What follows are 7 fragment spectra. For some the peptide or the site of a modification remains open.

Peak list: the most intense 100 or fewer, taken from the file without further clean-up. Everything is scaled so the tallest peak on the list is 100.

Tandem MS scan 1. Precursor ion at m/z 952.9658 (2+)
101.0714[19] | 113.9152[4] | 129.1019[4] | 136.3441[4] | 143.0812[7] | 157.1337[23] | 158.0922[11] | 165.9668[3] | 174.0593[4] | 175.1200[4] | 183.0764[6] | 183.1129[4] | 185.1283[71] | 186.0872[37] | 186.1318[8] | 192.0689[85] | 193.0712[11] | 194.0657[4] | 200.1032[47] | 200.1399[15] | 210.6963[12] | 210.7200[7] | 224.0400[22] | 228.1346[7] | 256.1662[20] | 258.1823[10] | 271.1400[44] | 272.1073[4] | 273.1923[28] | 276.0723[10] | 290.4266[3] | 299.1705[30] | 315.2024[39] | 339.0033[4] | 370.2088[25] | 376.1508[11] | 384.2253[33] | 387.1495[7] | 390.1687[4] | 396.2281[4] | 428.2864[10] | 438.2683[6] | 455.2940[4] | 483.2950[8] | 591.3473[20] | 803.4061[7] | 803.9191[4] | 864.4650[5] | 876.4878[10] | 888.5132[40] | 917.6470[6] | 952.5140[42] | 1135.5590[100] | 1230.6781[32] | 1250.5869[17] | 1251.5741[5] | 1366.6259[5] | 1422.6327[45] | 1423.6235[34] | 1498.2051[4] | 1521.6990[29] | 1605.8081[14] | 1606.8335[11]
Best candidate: unassigned

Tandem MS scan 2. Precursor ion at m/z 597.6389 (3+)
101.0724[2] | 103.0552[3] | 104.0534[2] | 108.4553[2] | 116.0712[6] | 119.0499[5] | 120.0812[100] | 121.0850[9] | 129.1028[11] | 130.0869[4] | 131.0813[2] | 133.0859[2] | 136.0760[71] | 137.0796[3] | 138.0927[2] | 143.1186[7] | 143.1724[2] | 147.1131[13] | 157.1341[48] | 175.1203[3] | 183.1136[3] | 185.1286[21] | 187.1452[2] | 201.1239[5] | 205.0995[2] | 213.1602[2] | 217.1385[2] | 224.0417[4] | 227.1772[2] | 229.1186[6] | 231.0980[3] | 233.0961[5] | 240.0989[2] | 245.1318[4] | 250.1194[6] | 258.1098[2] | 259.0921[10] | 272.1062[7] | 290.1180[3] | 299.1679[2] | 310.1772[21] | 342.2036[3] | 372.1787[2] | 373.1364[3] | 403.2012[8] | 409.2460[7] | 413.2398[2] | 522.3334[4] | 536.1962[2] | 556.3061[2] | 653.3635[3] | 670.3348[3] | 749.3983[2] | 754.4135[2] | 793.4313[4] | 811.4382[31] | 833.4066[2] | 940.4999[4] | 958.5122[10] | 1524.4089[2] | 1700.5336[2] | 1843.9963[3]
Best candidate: ALLDE(me)NYFGTMLVYK
Match confidence: 0.85
Modified residues: methylation on E5 | Explained intensity: 88% | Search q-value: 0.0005 | Species: Bacillus subtilis
Assignments:
m/z 120.0812: Imm-F
m/z 136.0760: Imm-Y
m/z 157.1341: a2
m/z 811.4382: y7
m/z 185.1286: b2
m/z 310.1772: y2
m/z 147.1131: y1
m/z 129.1028: y1-H2O
m/z 958.5122: y8
m/z 259.0921: int DE(me)
m/z 121.0850: Imm-F isotope
m/z 403.2012: int GTML
m/z 272.1062: int GTM-H2O
m/z 409.2460: y3
m/z 229.1186: int LD
m/z 201.1239: int LD-CO
m/z 233.0961: int TM
m/z 522.3334: y4
m/z 793.4313: y7-H2O
m/z 130.0869: y1-NH3
m/z 940.4999: y8-H2O
m/z 245.1318: int ML
m/z 231.0980: int DE(me)-CO
m/z 137.0796: Imm-Y isotope
m/z 373.1364: int DE(me)N
m/z 290.1180: int GTM
m/z 342.2036: int LLD
m/z 670.3348: b6
m/z 653.3635: y5
m/z 413.2398: b4
m/z 372.1787: int LDE(me)
m/z 104.0534: Imm-M
m/z 833.4066: b7
m/z 754.4135: y6
m/z 258.1098: int E(me)N
m/z 205.0995: int FG
m/z 240.0989: int E(me)N-H2O
m/z 213.1602: int LV
m/z 536.1962: int DE(me)NY
m/z 217.1385: int ML-CO
m/z 556.3061: b5
m/z 227.1772: int LL

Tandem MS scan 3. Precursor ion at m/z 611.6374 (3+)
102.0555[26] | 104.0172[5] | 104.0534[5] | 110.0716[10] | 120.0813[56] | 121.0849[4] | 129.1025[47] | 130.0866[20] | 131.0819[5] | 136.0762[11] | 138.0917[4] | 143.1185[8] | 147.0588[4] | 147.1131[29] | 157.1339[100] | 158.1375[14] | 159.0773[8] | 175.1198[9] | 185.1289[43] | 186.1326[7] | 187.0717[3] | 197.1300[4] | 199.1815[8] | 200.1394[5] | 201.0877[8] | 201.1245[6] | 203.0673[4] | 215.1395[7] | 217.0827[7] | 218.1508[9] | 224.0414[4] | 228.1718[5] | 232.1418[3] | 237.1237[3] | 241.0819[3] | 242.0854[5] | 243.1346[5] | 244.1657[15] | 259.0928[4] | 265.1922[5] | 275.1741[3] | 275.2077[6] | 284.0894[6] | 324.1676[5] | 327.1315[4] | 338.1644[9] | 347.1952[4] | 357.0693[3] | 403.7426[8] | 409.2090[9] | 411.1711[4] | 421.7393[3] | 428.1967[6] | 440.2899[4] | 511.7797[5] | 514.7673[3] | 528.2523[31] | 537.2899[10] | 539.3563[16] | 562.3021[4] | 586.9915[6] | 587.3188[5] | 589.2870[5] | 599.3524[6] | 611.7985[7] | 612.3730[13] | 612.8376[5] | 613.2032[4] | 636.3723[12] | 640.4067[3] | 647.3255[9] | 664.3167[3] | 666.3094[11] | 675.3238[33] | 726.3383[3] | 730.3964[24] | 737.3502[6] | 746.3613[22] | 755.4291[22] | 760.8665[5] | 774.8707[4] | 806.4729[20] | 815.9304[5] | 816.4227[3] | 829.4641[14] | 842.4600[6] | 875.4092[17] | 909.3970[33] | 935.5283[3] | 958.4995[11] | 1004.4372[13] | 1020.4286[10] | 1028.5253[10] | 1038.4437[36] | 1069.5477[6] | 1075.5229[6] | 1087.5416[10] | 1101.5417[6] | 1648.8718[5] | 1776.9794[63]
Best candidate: RQENFAEEVMN(-nh3)QVKK
Match confidence: 0.60
Lower-ranked matches: RQENFAEEVMNQ(-nh3)VKK, 0.15
Assignments (best match):
m/z 120.0813: Imm-F
m/z 129.1025: y1-H2O
m/z 675.3238: b5
m/z 528.2523: b4
m/z 147.1131: y1
m/z 102.0555: Imm-E
m/z 730.3964: y6
m/z 746.3613: b6
m/z 130.0866: y1-NH3
m/z 875.4092: b7
m/z 829.4641: y7
m/z 1004.4372: b8
m/z 958.4995: y8
m/z 1087.5416: y9
m/z 338.1644: b5^2
m/z 647.3255: a5
m/z 275.2077: y2
m/z 1069.5477: y9-H2O
m/z 599.3524: y5
m/z 104.0534: Imm-M
m/z 774.8707: y13^2
m/z 121.0849: Imm-F isotope

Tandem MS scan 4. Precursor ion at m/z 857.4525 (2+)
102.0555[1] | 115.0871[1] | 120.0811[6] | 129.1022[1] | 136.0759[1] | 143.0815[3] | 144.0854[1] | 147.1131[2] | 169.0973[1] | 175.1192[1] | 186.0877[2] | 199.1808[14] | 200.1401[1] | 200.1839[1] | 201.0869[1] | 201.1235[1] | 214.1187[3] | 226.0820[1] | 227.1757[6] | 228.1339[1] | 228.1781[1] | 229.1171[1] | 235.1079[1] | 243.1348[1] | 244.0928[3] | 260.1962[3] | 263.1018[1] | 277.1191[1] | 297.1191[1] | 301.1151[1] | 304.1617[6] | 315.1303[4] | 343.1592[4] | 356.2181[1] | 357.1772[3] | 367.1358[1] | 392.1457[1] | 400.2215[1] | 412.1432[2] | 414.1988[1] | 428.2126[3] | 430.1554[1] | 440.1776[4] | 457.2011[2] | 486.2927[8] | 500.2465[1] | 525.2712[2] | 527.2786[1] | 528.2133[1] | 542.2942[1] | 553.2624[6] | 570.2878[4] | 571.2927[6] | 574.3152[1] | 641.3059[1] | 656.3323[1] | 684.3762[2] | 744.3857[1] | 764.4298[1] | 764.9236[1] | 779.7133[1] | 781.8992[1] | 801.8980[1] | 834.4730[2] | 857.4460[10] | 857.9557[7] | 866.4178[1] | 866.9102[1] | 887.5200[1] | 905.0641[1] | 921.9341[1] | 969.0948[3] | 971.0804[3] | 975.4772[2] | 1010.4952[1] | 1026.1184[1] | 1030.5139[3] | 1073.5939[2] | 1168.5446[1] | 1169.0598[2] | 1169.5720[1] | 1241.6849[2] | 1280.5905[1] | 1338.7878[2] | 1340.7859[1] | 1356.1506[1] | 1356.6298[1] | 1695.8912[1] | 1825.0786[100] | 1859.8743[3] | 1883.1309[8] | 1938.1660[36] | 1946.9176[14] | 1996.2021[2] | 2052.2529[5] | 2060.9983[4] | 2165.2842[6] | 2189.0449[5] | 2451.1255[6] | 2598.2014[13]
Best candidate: AN(deam)GFHLWVVSDNLLK
Match confidence: 0.25
Assignments:
m/z 857.4460: p^2
m/z 120.0811: Imm-F
m/z 244.0928: b3
m/z 260.1962: y2
m/z 147.1131: y1
m/z 1073.5939: y9
m/z 129.1022: y1-H2O
m/z 641.3059: b6
m/z 887.5200: y8
m/z 226.0820: b3-H2O
m/z 764.4298: y13^2
m/z 528.2133: b5
m/z 414.1988: b7^2

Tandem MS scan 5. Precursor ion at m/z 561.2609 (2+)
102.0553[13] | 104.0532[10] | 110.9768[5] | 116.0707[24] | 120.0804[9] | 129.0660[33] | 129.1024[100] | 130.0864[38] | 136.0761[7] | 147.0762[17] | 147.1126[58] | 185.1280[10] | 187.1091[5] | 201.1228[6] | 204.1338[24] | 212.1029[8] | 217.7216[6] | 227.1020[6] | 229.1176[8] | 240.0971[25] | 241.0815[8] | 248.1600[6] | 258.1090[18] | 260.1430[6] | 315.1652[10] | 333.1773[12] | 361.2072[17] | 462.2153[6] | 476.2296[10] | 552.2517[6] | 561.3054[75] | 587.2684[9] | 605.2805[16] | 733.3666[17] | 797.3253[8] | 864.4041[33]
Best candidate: EQMKEDAE(me)K
Match confidence: 0.85
Modified residues: methylation on E8 | Explained intensity: 57% | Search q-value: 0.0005 | Species: Bacillus subtilis
Assignments:
m/z 129.1024: y1-H2O
m/z 147.1126: y1
m/z 130.0864: y1-NH3
m/z 864.4041: y7
m/z 240.0971: b2-H2O
m/z 258.1090: b2
m/z 733.3666: y6
m/z 361.2072: y3
m/z 605.2805: y5
m/z 102.0553: a1
m/z 476.2296: y4
m/z 104.0532: Imm-M
m/z 587.2684: y5-H2O
m/z 241.0815: b2-NH3
m/z 552.2517: p-H2O^2
m/z 260.1430: int MK

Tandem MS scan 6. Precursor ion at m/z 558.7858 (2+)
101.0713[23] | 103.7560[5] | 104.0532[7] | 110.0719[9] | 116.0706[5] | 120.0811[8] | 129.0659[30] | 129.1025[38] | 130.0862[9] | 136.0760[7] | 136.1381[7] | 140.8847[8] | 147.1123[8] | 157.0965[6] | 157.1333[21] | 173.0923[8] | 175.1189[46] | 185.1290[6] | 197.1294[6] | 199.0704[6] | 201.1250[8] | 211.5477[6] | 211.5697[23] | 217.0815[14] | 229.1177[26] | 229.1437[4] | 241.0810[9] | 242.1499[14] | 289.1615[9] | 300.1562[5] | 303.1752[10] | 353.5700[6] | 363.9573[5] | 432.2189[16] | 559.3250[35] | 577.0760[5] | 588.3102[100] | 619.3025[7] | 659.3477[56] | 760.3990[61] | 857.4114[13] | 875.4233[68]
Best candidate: GALDTAGVE(me)NR
Match confidence: 0.90
Modified residues: methylation on E9 | Explained intensity: 75% | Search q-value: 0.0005 | Species: Bacillus subtilis
Assignments:
m/z 588.3102: y5
m/z 875.4233: y8
m/z 760.3990: y7
m/z 659.3477: y6
m/z 175.1189: y1
m/z 129.1025: int GV-CO
m/z 129.0659: b2
m/z 229.1177: int LD
m/z 101.0713: a2
m/z 157.1333: int AL-CO
m/z 432.2189: y3
m/z 217.0815: int DT
m/z 242.1499: b3
m/z 857.4114: y8-H2O
m/z 289.1615: y2
m/z 173.0923: int TA
m/z 201.1250: int LD-CO
m/z 199.0704: int DT-H2O
m/z 157.0965: int GV
m/z 185.1290: int AL
m/z 300.1562: int ALD

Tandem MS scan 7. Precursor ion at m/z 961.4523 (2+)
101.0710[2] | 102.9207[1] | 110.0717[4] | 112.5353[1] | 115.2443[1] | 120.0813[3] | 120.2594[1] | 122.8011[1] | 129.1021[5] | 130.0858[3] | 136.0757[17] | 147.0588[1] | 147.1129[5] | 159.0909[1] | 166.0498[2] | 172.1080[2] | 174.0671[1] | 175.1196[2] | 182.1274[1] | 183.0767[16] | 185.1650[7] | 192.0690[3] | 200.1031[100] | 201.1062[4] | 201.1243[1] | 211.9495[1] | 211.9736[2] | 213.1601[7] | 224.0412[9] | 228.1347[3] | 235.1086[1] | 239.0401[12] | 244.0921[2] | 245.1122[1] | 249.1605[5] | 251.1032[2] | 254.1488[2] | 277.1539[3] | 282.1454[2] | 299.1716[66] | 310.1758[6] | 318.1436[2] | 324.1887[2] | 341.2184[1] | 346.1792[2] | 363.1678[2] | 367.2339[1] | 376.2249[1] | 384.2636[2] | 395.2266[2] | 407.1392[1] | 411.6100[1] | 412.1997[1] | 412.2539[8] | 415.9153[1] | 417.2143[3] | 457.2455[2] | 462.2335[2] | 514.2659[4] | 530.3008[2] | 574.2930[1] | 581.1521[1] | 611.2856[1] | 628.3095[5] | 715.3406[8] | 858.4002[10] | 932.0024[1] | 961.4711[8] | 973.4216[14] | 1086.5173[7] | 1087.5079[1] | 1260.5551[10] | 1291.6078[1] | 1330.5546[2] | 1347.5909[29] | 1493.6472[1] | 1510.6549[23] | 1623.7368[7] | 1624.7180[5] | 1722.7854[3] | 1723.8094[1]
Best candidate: AQVLYSC[+71.0371]IDE[+14.0157]SNGFYK
Match confidence: 0.40
Assignments:
m/z 200.1031: b2
m/z 299.1716: b3
m/z 1347.5909: y11
m/z 1510.6549: y12
m/z 136.0757: Imm-Y
m/z 183.0767: b2-NH3
m/z 973.4216: y8
m/z 1260.5551: y10
m/z 858.4002: y7
m/z 715.3406: y6
m/z 412.2539: b4
m/z 1623.7368: y13
m/z 213.1601: int VL
m/z 1086.5173: y9
m/z 185.1650: int VL-CO
m/z 310.1758: y2
m/z 628.3095: y5
m/z 129.1021: y1-H2O
m/z 147.1129: y1
m/z 249.1605: int LY-CO
m/z 514.2659: y4
m/z 201.1062: b2 isotope
m/z 277.1539: int LY
m/z 120.0813: Imm-F
m/z 228.1347: int QV
m/z 130.0858: y1-NH3
m/z 282.1454: b3-NH3
m/z 384.2636: a4
m/z 395.2266: b4-NH3
m/z 172.1080: a2
m/z 101.0710: Imm-Q
m/z 457.2455: y3
m/z 251.1032: int YS
m/z 1330.5546: y11-NH3
m/z 376.2249: int VLY
m/z 341.2184: int QVL
m/z 611.2856: y5-NH3

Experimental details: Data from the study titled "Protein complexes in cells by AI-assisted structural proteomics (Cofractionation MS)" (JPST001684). The sample comes from Bacillus subtilis subsp. subtilis str. 168. The digest was prepared with trypsin. The peptides were measured on Q Exactive.